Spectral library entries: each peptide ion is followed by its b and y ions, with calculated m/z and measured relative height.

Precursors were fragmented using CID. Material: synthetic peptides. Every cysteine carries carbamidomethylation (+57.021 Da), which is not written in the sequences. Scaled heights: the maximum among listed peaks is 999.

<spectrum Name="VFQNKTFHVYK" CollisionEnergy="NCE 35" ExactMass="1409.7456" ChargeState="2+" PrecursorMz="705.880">
<mz_values>247.144 310.176 347.190 375.203 409.245 433.232 489.246 501.761 546.303 551.296 582.812 617.341 632.827 656.346 693.372 718.388 794.420 865.457 922.515 1002.516 1036.557 1101.584 1164.616 1264.647 1311.684</mz_values>
<intensity_values>137 520 8 140 242 4 96 312 245 408 418 130 621 843 276 105 721 150 275 420 498 999 192 180 4</intensity_values>
<label>"b2" "y2" "y5++" "b3" "y3" "b7++" "b4" "b8++" "y4" "b9++" "y9++" "b5" "b10++" "y10++" "y5" "b6" "y6" "b7" "y7" "b8" "y8" "b9" "y9" "b10" "y10"</label>
</spectrum>

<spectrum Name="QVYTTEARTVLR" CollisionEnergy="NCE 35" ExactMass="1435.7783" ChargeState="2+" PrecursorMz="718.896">
<mz_values>228.134 288.203 358.232 387.271 391.198 473.277 475.241 488.319 492.245 523.801 575.299 593.293 605.333 631.841 644.420 722.336 793.373 844.500 945.548 949.474 1046.595 1050.521 1149.590 1209.659 1262.674 1308.727</mz_values>
<intensity_values>110 94 359 137 113 117 180 453 45 144 64 26 484 80 183 6 36 61 98 145 120 54 363 151 999 11</intensity_values>
<label>"b2" "y2" "y6++" "y3" "b3" "y8++" "b8++" "y4" "b4" "y9++" "b10++" "b5" "y10++" "b11++" "y5" "b6" "b7" "y7" "y8" "b8" "y9" "b9" "b10" "y10" "b11" "y11"</label>
</spectrum>

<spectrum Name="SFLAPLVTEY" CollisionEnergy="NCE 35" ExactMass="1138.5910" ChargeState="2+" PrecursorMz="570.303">
<mz_values>182.081 235.108 311.124 348.192 412.171 419.229 511.240 516.282 624.324 629.366 721.377 728.434 792.414 829.482 905.498 958.524</mz_values>
<intensity_values>119 79 47 179 673 464 84 52 5 74 929 999 107 74 60 225</intensity_values>
<label>"y1" "b2" "y2" "b3" "y3" "b4" "y4" "b5" "y5" "b6" "y6" "b7" "y7" "b8" "y8" "b9"</label>
</spectrum>

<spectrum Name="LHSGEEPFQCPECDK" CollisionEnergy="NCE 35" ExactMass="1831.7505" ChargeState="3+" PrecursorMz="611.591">
<mz_values>198.106 211.589 251.150 262.140 276.110 324.637 327.148 338.182 375.674 404.652 422.170 449.209 468.681 513.238 524.246 542.215 551.213 590.742 593.253 641.780 648.266 653.289 655.263 706.301 748.295 750.342 786.316 791.811 808.296 843.830 860.341 897.410 936.355 1025.469 1083.423 1180.476 1185.499</mz_values>
<intensity_values>1 1 22 27 10 122 4 7 149 227 49 236 356 789 57 7 22 366 999 16 743 332 30 66 2 46 84 45 698 61 1 224 244 104 15 3 49</intensity_values>
<label>"b4++" "y3++" "b2" "y2" "y4++" "y5++" "b6++" "b3" "b7++" "y6++" "y3" "b8++" "y7++" "b9++" "b5" "y8++" "y4" "y9++" "b10++" "b11++" "y5" "b6" "y10++" "b12++" "y12++" "b7" "b13++" "y13++" "y6" "b14++" "y14++" "b8" "y7" "b9" "y8" "y9" "b10"</label>
</spectrum>

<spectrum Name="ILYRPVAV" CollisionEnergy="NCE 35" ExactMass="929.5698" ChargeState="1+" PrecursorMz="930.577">
<mz_values>288.192 385.245 390.239 541.346 546.340 643.393 704.409 742.461 813.498 817.493</mz_values>
<intensity_values>3 178 48 63 999 32 104 138 449 18</intensity_values>
<label>"y3" "y4" "b3" "y5" "b4" "b5" "y6" "b6" "b7" "y7"</label>
</spectrum>

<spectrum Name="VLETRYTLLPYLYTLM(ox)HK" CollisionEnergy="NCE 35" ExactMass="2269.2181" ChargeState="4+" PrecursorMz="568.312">
<mz_values>213.160 215.784 216.107 270.139 284.172 300.179 323.173 342.202 362.188 381.711 394.539 404.705 431.207 432.234 432.235 443.250 461.247 469.928 488.777 503.611 544.291 545.319 557.965 591.305 593.845 599.351 609.999 645.339 647.847 675.377 686.696 704.389 708.711 724.391 731.919 754.913 762.414 808.402 863.462 921.486 976.546 994.034 1029.540 1084.550 1089.630 1181.602 1462.830</mz_values>
<intensity_values>57 1 1 1 1 3 3 6 1 4 10 6 5 18 18 2 3 4 14 4 13 17 3 58 2 3 7 19 28 10 999 39 2 205 9 18 2 15 2 3 9 1 1 1 4 2 1</intensity_values>
<label>"b2" "y5+++" "y3++" "y6+++" "y2" "b5++" "y5++" "b3" "y8+++" "b6++" "y9+++" "y6++" "y3" "y10+++" "b7++" "b4" "y7++" "y11+++" "b8++" "y12+++" "y4" "b9++" "y13+++" "y9++" "b10++" "b5" "y14+++" "y5" "y10++" "b11++" "y16+++" "y11++" "b17+++" "y17+++" "b12++" "y12++" "b6" "y6" "b7" "y7" "b8" "b16++" "y16++" "y8" "b9" "y9" "b12"</label>
</spectrum>

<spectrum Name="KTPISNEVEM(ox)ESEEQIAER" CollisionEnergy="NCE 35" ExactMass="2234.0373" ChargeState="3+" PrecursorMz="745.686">
<mz_values>230.150 264.163 304.162 308.674 321.184 327.203 373.196 375.199 435.240 440.287 481.233 488.283 499.761 527.319 545.754 573.279 616.341 619.272 637.800 641.362 681.316 683.793 745.384 770.404 810.359 854.870 869.473 874.388 874.427 898.386 930.930 954.928 961.458 966.449 998.515 1003.455 1030.970 1090.501 1145.551 1237.536 1274.593 1361.625 1366.579 1465.647 1490.668 1619.710 1747.769</mz_values>
<intensity_values>19 4 263 21 4 9 18 577 20 103 60 444 47 51 49 165 483 223 361 81 378 176 2 105 368 38 272 769 769 237 999 48 342 817 246 250 620 140 54 26 41 28 5 1 17 13 4</intensity_values>
<label>"b2" "b5++" "y2" "y5++" "b6++" "b3" "y6++" "y3" "b8++" "b4" "y8++" "y4" "b9++" "b5" "y9++" "b10++" "y5" "y10++" "b11++" "b6" "b12++" "y11++" "y6" "b7" "b14++" "y14++" "b8" "b15++" "y7" "y15++" "b16++" "y16++" "y8" "b17++" "b9" "y17++" "b18++" "y9" "b10" "y10" "b11" "b12" "y11" "y12" "b13" "b14" "b15"</label>
</spectrum>

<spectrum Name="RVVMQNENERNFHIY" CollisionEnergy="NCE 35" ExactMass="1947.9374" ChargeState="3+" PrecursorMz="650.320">
<mz_values>182.081 256.177 290.150 295.165 307.676 355.245 364.697 425.222 429.219 432.224 486.240 486.286 489.743 546.765 550.761 579.293 611.286 614.344 628.812 668.307 685.833 693.336 728.387 732.337 759.368 797.857 827.897 847.391 849.437 857.430 884.439 896.925 971.473 978.479 1092.522 1100.515 1335.608</mz_values>
<intensity_values>1 1 1 50 3 6 2 8 6 14 13 13 1 50 7 9 4 13 24 4 48 4 7 1 584 11 999 3 4 15 25 10 2 2 4 7 1</intensity_values>
<label>"y1" "b2" "y4++" "y2" "b5++" "b3" "b6++" "y6++" "b7++" "y3" "b8++" "b4" "y7++" "y8++" "b9++" "y4" "y9++" "b5" "b10++" "y10++" "b11++" "y5" "b6" "y11++" "b12++" "y12++" "b13++" "y13++" "y6" "b7" "b14++" "y14++" "b8" "y7" "y8" "b9" "y10"</label>
</spectrum>

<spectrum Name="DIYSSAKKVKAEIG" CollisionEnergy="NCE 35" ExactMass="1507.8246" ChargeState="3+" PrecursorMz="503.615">
<mz_values>189.123 229.118 259.153 308.687 318.166 372.734 383.193 389.203 392.182 436.782 447.240 472.300 479.214 496.774 515.816 517.298 559.332 596.340 616.366 637.283 640.864 660.862 697.406 717.404 744.461 765.378 872.556 893.473 943.594 992.541 1030.625 1117.658</mz_values>
<intensity_values>7 90 1 2 2 20 1 6 10 5 10 17 8 4 24 9 123 2 15 3 999 18 6 93 7 3 2 2 1 1 1 1</intensity_values>
<label>"y2" "b2" "y5++" "y6++" "y3" "y7++" "b7++" "y4" "b3" "y8++" "b8++" "y9++" "b4" "b9++" "y10++" "y5" "y11++" "b11++" "y6" "b6" "y12++" "b12++" "y13++" "b13++" "y7" "b7" "y8" "b8" "y9" "b9" "y10" "y11"</label>
</spectrum>

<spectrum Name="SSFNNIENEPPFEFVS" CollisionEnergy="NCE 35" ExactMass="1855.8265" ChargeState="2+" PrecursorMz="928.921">
<mz_values>352.187 436.183 481.229 550.226 628.298 663.310 725.350 792.352 822.403 906.395 951.446 1035.438 1065.489 1132.491 1194.531 1229.543 1307.615 1376.612 1421.658 1505.654 1535.701 1652.723</mz_values>
<intensity_values>16 6 7 18 18 132 16 53 999 61 36 680 74 12 232 1 23 24 12 59 13 27</intensity_values>
<label>"y3" "b4" "y4" "b5" "y5" "b6" "y6" "b7" "y7" "b8" "y8" "b9" "y9" "b10" "y10" "b11" "y11" "b12" "y12" "b13" "y13" "b14"</label>
</spectrum>

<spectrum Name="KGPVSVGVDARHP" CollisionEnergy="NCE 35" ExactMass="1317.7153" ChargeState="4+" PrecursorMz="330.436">
<mz_values>116.071 127.068 137.082 142.092 186.124 191.626 199.103 205.119 232.126 235.142 240.638 251.133 253.130 283.176 284.156 298.151 313.167 313.187 346.189 347.685 362.721 376.196 378.540 382.245 397.547 401.891 409.231 420.235 425.730 455.753 469.246 469.277 480.268 533.804 568.345 595.295 625.367 724.435</mz_values>
<intensity_values>8 1 1 2 2 15 4 1 6 69 287 50 112 19 193 3 250 250 1 68 20 999 3 135 15 17 4 53 250 6 294 294 2 1 13 1 3 1</intensity_values>
<label>"y1" "y2++" "y3+++" "b3++" "b2" "b4++" "y5+++" "y3++" "y6+++" "b5++" "y4++" "y7+++" "y2" "b3" "y8+++" "y5++" "y9+++" "b7++" "y10+++" "y6++" "b8++" "y7++" "y11+++" "b4" "y12+++" "b12+++" "y3" "b9++" "y8++" "b10++" "y9++" "b5" "y4" "b11++" "b6" "y5" "b7" "b8"</label>
</spectrum>

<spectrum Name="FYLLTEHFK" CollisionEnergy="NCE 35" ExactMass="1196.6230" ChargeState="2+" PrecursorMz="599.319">
<mz_values>294.181 311.139 331.169 387.711 424.223 431.240 444.253 525.785 526.266 537.307 560.283 638.355 661.330 767.397 774.414 887.499 904.456 1050.562 1051.525</mz_values>
<intensity_values>64 436 1 6 289 69 191 116 32 55 136 17 595 13 689 999 105 36 84</intensity_values>
<label>"y2" "b2" "y5++" "y6++" "b3" "y3" "y7++" "y8++" "b8++" "b4" "y4" "b5" "y5" "b6" "y6" "y7" "b7" "y8" "b8"</label>
</spectrum>